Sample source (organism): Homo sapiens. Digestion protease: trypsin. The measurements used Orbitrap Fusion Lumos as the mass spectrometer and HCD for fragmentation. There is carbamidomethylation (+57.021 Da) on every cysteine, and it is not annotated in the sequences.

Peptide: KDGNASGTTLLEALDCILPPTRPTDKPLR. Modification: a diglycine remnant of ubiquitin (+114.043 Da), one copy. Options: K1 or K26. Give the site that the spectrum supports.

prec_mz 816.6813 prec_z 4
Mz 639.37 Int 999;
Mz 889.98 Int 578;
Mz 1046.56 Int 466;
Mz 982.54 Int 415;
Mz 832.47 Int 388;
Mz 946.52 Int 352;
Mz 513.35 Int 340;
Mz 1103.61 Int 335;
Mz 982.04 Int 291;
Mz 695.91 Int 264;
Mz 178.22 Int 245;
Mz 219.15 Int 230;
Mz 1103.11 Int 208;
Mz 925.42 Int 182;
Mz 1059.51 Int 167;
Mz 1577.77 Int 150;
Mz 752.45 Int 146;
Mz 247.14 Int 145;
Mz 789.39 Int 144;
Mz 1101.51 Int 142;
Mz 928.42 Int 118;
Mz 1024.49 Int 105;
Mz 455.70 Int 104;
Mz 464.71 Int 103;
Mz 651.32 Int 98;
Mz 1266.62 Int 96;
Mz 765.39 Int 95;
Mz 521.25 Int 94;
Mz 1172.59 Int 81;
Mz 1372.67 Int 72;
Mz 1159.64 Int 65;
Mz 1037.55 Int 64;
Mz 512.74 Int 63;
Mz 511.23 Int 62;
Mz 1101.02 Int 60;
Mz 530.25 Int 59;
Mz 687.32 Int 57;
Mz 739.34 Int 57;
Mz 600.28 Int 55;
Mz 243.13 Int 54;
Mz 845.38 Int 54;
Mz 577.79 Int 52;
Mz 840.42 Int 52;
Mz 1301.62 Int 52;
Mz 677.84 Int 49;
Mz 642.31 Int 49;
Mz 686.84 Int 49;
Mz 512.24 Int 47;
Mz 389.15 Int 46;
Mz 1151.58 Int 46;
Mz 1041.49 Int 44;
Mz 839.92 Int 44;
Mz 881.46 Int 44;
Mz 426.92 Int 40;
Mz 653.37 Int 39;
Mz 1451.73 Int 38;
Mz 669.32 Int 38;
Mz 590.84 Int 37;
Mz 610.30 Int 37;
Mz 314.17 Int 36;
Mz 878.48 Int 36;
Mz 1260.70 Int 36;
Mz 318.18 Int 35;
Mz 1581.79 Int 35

site: K1 | peptide: K[GG]DGNASGTTLLEALDCILPPTRPTDKPLR. y11(2+) at 639.37, y15(2+) at 889.98 and y18(2+) at 1046.56 can be matched with the modification on K1, but not with it on K26.

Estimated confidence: very high
Assigned peaks: 243.13 -> int. LE, 314.17 -> int. LEA, 389.15 -> int. LDC, 464.71 -> b9-18(2+), 513.35 -> y4, 521.25 -> b10-18(2+), 530.25 -> b10(2+), 577.79 -> b11-18(2+), 590.84 -> y10(2+), 600.28 -> b5, 639.37 -> y11(2+), 642.31 -> b12-18(2+), 651.32 -> b12(2+), 677.84 -> b13-18(2+), 686.84 -> b13(2+), 695.91 -> y12(2+), 752.45 -> y13(2+), 832.47 -> y14(2+), 845.38 -> b8, 881.46 -> y15-17(2+), 889.98 -> y15(2+), 928.42 -> b9-18, 946.52 -> y16(2+), 982.04 -> y17(2+), 982.54 -> y17(2+) 13C, 1037.55 -> y18-18(2+), 1041.49 -> b10-18, 1046.56 -> y18(2+), 1059.51 -> b10, 1103.11 -> y19(2+), 1103.61 -> y19(2+) 13C, 1159.64 -> y20(2+), 1172.59 -> b11, 1260.70 -> y22(2+), 1301.62 -> b12, 1372.67 -> b13